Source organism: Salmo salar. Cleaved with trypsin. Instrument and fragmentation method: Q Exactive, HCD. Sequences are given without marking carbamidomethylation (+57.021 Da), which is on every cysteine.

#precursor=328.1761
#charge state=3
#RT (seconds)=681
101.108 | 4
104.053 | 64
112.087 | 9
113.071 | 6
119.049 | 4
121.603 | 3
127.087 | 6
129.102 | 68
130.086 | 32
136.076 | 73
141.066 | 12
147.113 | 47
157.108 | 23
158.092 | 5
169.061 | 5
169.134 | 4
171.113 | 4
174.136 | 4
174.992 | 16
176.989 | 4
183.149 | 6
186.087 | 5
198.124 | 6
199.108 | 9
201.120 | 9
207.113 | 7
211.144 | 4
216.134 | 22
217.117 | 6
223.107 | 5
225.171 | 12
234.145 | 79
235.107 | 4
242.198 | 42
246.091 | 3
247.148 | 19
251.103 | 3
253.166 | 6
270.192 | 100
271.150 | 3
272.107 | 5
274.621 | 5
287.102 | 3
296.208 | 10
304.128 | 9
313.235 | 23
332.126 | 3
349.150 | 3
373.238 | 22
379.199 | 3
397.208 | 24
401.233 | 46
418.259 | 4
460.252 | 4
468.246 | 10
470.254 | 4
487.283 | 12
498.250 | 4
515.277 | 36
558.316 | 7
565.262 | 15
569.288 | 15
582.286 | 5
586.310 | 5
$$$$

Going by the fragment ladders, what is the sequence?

The precursor's neutral mass is 981.506 Da, given m/z 328.1761 and charge 3+.

y series read C-terminus first; origin at water plus a proton (19.018):
y1 147.113: +128.095 = K
y2 234.145: +87.032 = S
y3 397.208: +163.063 = Y
y4 468.246: +71.038 = A
y5 582.286: +114.040 = N
The gap from the last y ion to the whole peptide (MH+) is 400.23, which corresponds to an unresolved gap

Stepping through the b ions from the N-terminus, beginning from a proton (1.007):
b2 270.192: +269.185 = a gap, perhaps L/I + R
b3 401.233: +131.041 = M
b4 515.277: +114.044 = N
b5 586.310: +71.033 = A
The gap from the last b ion to the whole peptide (MH+, less water) is 378.19, which corresponds to an unresolved gap

The steps fix [269.185]MNAYSK, where a mass stands for residues that they leave open.

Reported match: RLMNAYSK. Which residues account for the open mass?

Gap 269.185 -> RL (269.185)
Its calculated mass is 981.507 Da, and the precursor gives 981.506.

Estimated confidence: confident, 99%
Identified fragments:
- b2, 270.19
- y2, 234.15
- imm Y, 136.08
- y1-H2O, 129.10
- imm M, 104.05
- y1, 147.11
- b3, 401.23
- a2, 242.20
- b4, 515.28
- y1-NH3, 130.09
- y3, 397.21
- a3, 373.24
- y2-H2O, 216.13
- b5-NH3, 569.29
- y5-NH3, 565.26
- a4, 487.28
- y4, 468.25
- imm R-NH3, 112.09
- y3++, 199.11
- b3++, 201.12
- int. AY-CO, 207.11
- a5, 558.32
- b2-NH3++, 127.09
- b2-NH3, 253.17
- y2-NH3, 217.12
- int. YS-CO, 223.11
- int. NA, 186.09
- int. NA-CO, 158.09
- b5, 586.31
- y5, 582.29
- b4-NH3, 498.25
- int. AY, 235.11
- imm K, 101.11
- int. YS, 251.10
- int. MN, 246.09
- y3-H2O, 379.20
- int. NAY, 349.15